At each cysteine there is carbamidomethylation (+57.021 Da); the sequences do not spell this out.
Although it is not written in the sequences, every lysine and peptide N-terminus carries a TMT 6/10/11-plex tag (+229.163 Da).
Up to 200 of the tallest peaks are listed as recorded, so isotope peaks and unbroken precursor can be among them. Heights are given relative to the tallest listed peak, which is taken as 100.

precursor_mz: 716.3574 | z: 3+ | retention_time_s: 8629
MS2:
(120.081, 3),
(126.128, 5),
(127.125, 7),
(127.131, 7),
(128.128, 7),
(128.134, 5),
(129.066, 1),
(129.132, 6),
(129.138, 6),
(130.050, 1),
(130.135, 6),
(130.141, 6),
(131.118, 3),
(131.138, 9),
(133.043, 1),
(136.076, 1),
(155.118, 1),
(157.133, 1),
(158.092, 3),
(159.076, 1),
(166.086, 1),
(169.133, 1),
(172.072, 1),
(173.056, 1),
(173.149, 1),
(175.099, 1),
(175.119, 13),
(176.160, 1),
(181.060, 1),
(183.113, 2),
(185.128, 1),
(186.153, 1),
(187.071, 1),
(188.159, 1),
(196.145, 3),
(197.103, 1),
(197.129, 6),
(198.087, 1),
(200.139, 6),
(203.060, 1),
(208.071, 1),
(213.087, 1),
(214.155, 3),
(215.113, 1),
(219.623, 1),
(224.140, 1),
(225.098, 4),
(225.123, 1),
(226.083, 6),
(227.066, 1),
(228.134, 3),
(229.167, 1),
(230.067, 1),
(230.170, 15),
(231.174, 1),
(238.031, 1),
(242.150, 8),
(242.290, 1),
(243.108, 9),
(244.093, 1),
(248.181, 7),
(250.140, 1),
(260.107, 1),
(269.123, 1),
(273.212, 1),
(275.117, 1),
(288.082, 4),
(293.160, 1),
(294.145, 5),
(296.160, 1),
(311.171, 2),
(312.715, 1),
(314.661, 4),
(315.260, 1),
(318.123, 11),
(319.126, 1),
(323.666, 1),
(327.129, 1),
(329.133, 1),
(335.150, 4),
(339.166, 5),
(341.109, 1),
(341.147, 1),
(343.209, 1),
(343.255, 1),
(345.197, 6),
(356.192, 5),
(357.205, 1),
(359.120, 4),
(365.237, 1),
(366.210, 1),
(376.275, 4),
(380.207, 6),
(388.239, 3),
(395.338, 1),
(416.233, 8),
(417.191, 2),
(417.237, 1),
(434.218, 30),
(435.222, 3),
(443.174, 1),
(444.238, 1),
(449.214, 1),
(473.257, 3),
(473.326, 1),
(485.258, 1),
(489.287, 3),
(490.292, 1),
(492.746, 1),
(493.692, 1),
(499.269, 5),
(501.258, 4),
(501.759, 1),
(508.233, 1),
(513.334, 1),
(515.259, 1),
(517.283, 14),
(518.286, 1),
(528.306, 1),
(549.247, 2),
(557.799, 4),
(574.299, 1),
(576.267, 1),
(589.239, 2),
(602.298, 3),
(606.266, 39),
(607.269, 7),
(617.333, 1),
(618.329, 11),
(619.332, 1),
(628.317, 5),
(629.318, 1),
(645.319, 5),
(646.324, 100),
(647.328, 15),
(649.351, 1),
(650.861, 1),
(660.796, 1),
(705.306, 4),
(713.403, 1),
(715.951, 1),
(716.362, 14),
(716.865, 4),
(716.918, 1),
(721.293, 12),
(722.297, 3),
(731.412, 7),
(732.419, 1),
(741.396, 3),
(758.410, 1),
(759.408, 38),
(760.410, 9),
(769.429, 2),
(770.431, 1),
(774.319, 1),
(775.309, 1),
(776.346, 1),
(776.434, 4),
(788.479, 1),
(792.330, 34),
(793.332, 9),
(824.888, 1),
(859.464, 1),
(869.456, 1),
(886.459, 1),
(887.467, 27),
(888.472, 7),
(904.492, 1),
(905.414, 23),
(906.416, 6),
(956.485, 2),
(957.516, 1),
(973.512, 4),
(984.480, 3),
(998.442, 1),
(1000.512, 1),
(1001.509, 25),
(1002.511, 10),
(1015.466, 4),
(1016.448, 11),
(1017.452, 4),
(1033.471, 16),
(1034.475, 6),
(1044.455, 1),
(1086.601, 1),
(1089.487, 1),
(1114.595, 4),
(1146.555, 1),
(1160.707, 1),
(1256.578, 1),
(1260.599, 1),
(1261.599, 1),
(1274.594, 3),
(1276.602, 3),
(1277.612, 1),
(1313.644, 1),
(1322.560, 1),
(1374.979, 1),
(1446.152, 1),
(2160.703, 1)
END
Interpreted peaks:
| m/z | ion |
|---|---|
| 646.324 | b4 |
| 606.266 | y5 |
| 759.408 | b5 |
| 792.330 | y7 |
| 434.218 | y3 |
| 887.467 | b6 |
| 1001.509 | b7 |
| 905.414 | y8 |
| 1033.471 | y9 |
| 647.328 | b4 isotope |
| 230.170 | cleaved tag |
| 716.362 | p 3+ |
| 517.283 | b3 |
| 175.119 | y1 |
| 721.293 | y6 |
| 1016.448 | y9-NH3 |
| 618.329 | a4 |
| 318.123 | y2-NH3 |
| 1002.511 | b7 isotope |
| 760.410 | b5 isotope |
| 793.332 | y7 isotope |
| 131.138 | reporter |
| 243.108 | QN internal |
| 242.150 | IQ internal |
| 416.233 | b2 |
| 607.269 | y5 isotope |
| 127.131 | reporter |
| 128.128 | reporter |
| 731.412 | a5 |
| 127.125 | reporter |
| 888.472 | b6 isotope |
| 129.138 | reporter |
| 130.135 | reporter |
| 129.132 | reporter |
| 130.141 | reporter |
| 200.139 | NI-CO internal |
| 1034.475 | y9 isotope |
| 345.197 | b1 |
| 906.416 | y8 isotope |
| 128.134 | reporter |
| 356.192 | IQN internal |
| 126.128 | reporter |
| 499.269 | b3-H2O |
| 628.317 | b4-H2O |
| 973.512 | a7 |
| 288.082 | DGD internal |
| 335.150 | y2 |
| 359.120 | ADGD internal |
| 1017.452 | y9-NH3 isotope |
| 1015.466 | y9-H2O |
| 1114.595 | b8 |
| 214.155 | IQ-CO internal |
| 435.222 | y3 isotope |
| 984.480 | b7-NH3 |
| 158.092 | y1-NH3 |
| 388.239 | a2 |
| 741.396 | b5-H2O |
| 228.134 | NI internal |
| 722.297 | y6 isotope |
| 489.287 | a3 |
| 589.239 | y5-NH3 |
| 417.191 | y3-NH3 |
| 549.247 | y4 |
| 133.043 | imm(C(cam)) |
| 1260.599 | y11 |
| 1146.555 | y10 |
| 260.107 | VC internal |
| 244.093 | ADG internal |
| 775.309 | y7-NH3 |
| 187.071 | AD internal |
| 508.233 | y9-H2O 2+ |
| 732.419 | a5 isotope |
| 629.318 | b4-H2O isotope |
| 619.332 | a4 isotope |
| 1086.601 | a8 |
| 157.133 | IA-CO internal |
| 1261.599 | y11 isotope |
| 159.076 | AD-CO internal |
| 490.292 | a3 isotope |
| 185.128 | IA internal |
| 869.456 | b6-H2O |
| 518.286 | b3 isotope |
| 774.319 | y7-H2O |
| 417.237 | b2 isotope |
| 319.126 | y2-NH3 isotope |
| 173.056 | DG internal |
| 231.174 | cleaved tag isotope |
| 215.113 | QN-CO internal |
Proposed sequence: DATEIQNIQIADGDVCR, 99%
Molecular formula: C85[13C]4H148N25[15N]O33S
Precursor mass error: -1.1 ppm
Bonds covered: 16 of 16
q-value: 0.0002
Source protein: Vacuolar protein sorting-associated protein 26C (VPS26C, O14972)
Precursor neutral mass: 2146.050 Da
Residues the ladder does not order: none

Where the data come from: The sample material stems from Homo sapiens. The peptides result from digestion with trypsin. Instrument: Q Exactive; fragmentation: HCD.